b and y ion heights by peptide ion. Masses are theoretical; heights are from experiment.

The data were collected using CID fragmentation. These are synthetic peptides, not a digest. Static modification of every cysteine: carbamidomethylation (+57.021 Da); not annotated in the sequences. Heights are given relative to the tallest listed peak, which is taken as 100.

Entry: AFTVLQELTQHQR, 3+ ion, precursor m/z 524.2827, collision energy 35
-----
1) 219.113:6 b2
2) 303.178:1 y2
3) 320.160:2 b3
4) 335.175:6 y5++
5) 391.717:4 y6++
6) 419.229:1 b4
7) 440.236:6 y3
8) 456.238:3 y7++
9) 520.268:3 y8++
10) 568.295:1 y4
11) 576.810:30 y9++
12) 626.344:24 y10++
13) 669.343:2 y5
14) 676.868:100 y11++
15) 750.402:2 y12++
16) 902.498:1 b8
-----

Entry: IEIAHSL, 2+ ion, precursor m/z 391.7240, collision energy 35
-----
1) 219.134:2 y2
2) 243.134:58 b2
3) 326.177:4 b6++
4) 335.182:2 y6++
5) 356.218:8 b3
6) 427.230:14 y4
7) 540.314:100 y5
8) 564.314:2 b5
9) 651.346:4 b6
10) 669.357:14 y6
-----

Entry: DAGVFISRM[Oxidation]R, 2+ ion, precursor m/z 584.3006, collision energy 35
-----
1) 175.119:4 y1
2) 187.071:2 b2
3) 244.093:6 b3
4) 322.154:11 y2
5) 343.161:6 b4
6) 413.224:2 y6++
7) 462.758:4 y7++
8) 478.255:2 y3
9) 490.230:5 b5
10) 491.269:7 y8++
11) 497.245:4 b9++
12) 526.787:100 y9++
13) 565.287:5 y4
14) 603.314:2 b6
15) 678.372:4 y5
16) 690.346:2 b7
17) 825.440:2 y6
18) 846.447:4 b8
19) 993.482:4 b9
-----

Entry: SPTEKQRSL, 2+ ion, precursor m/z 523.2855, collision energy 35
-----
1) 185.092:8 b2
2) 219.134:2 y2
3) 286.140:5 b3
4) 316.198:10 y5++
5) 375.235:27 y3
6) 380.719:7 y6++
7) 414.222:28 b7++
8) 415.182:23 b4
9) 431.243:100 y7++
10) 457.738:34 b8++
11) 479.769:53 y8++
12) 503.294:64 y4
13) 543.277:9 b5
14) 631.389:57 y5
15) 671.336:5 b6
16) 760.431:50 y6
17) 827.437:1 b7
18) 861.479:29 y7
-----

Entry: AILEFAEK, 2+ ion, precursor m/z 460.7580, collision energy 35
-----
1) 185.128:23 b2
2) 276.155:1 y2
3) 298.213:5 b3
4) 347.193:1 y3
5) 368.697:9 y6++
6) 425.239:2 y7++
7) 427.255:3 b4
8) 494.261:5 y4
9) 623.304:17 y5
10) 645.361:1 b6
11) 736.388:100 y6
12) 774.403:2 b7
-----

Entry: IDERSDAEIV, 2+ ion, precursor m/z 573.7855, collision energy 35
-----
1) 229.118:1 b2
2) 231.170:7 y2
3) 360.213:1 y3
4) 431.250:1 y4
5) 458.704:28 b8++
6) 459.730:2 y8++
7) 514.262:6 b4
8) 515.246:100 b9++
9) 517.243:3 y9++
10) 546.277:2 y5
11) 716.321:2 b6
12) 787.358:5 b7
13) 916.401:59 b8
14) 918.453:2 y8
15) 1029.485:10 b9
-----

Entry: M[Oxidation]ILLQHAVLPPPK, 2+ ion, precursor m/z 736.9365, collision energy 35
-----
1) 244.166:14 y2
2) 261.127:5 b2
3) 341.218:22 y3
4) 361.234:3 y7++
5) 374.211:15 b3
6) 438.271:76 y4
7) 461.763:2 b8++
8) 487.295:5 b4
9) 493.793:3 y9++
10) 518.305:3 b9++
11) 550.335:8 y10++
12) 551.355:15 y5
13) 566.831:7 b10++
14) 606.877:51 y11++
15) 615.353:10 b5
16) 650.424:14 y6
17) 663.419:7 y12++
18) 663.884:12 b12++
19) 721.461:53 y7
20) 752.412:7 b6
21) 823.449:12 b7
22) 858.520:37 y8
23) 922.518:20 b8
24) 986.578:17 y9
25) 1035.602:100 b9
26) 1099.662:17 y10
27) 1132.655:8 b10
28) 1212.746:14 y11
29) 1229.708:15 b11
30) 1325.830:5 y12
31) 1326.760:5 b12
-----

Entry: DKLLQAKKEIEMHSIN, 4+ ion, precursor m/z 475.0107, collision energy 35
-----
1) 244.129:2 b2
2) 246.145:1 y2
3) 309.199:2 b8+++
4) 357.213:2 b3
5) 389.908:3 b10+++
6) 410.217:3 y10+++
7) 422.205:2 y7++
8) 432.922:2 b11+++
9) 433.896:2 y11+++
10) 463.295:2 b8++
11) 514.277:1 y13+++
12) 522.289:23 b13+++
13) 527.816:3 b9++
14) 551.971:100 y14+++
15) 588.994:56 b15+++
16) 598.356:3 b5
17) 601.276:2 y5
18) 648.880:3 b11++
19) 650.340:2 y11++
20) 714.369:2 y12++
21) 826.445:11 b14++
22) 827.453:4 y14++
-----

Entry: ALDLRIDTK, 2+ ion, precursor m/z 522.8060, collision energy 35
-----
1) 185.128:6 b2
2) 248.160:100 y2
3) 300.155:6 b3
4) 373.232:31 y6++
5) 476.271:6 y4
6) 487.287:3 y8++
7) 632.373:6 y5
8) 745.457:6 y6
9) 797.452:81 b7
10) 860.484:6 y7
-----

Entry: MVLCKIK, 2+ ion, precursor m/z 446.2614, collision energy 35
-----
1) 147.113:4 y1
2) 231.116:26 b2
3) 260.197:3 y2
4) 331.207:10 y5++
5) 344.200:3 b3
6) 380.741:5 y6++
7) 388.292:3 y3
8) 504.231:2 b4
9) 548.323:20 y4
10) 632.326:3 b5
11) 661.407:100 y5
12) 745.410:12 b6
13) 760.475:14 y6
-----